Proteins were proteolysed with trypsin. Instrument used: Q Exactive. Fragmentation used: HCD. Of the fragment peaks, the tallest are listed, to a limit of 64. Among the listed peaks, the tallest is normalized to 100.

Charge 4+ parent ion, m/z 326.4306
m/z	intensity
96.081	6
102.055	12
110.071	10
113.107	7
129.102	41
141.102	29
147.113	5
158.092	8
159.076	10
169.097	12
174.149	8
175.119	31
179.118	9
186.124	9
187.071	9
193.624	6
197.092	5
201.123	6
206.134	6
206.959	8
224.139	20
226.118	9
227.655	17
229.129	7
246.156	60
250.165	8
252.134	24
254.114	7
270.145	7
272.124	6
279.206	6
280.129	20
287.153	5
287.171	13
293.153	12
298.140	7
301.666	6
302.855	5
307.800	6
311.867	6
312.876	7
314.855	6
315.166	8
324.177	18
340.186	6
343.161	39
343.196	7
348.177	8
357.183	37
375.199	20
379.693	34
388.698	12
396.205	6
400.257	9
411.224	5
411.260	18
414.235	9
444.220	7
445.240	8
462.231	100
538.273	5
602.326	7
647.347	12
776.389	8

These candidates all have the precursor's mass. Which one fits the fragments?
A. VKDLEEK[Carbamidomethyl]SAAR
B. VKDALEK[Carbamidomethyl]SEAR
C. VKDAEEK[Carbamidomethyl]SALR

VKDALEK[Carbamidomethyl]SEAR (B). Matched ions (b and y): 5 for A, 13 for B and 6 for C.

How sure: fairly confident, 90%
Ion assignments: 175.119 [y1], 246.156 [y2], 375.199 [y3], 462.231 [y4], 647.347 [y5], 324.177 [y5(2+)], 776.389 [y6], 388.698 [y6(2+)], 445.240 [y7(2+)], 538.273 [y9(2+)], 602.326 [y10(2+)], 301.666 [y10(4+)], 343.196 [b3], 414.235 [b4], 158.092 [y1-NH3], 229.129 [y2-NH3], 444.220 [y4-H2O], 379.693 [y6-H2O(2+)], 159.076 [int DA-CO], 187.071 [int DA], 287.171 [int EK[Carbamidomethyl]-CO], 315.166 [int EK[Carbamidomethyl]], 102.055 [immonium E]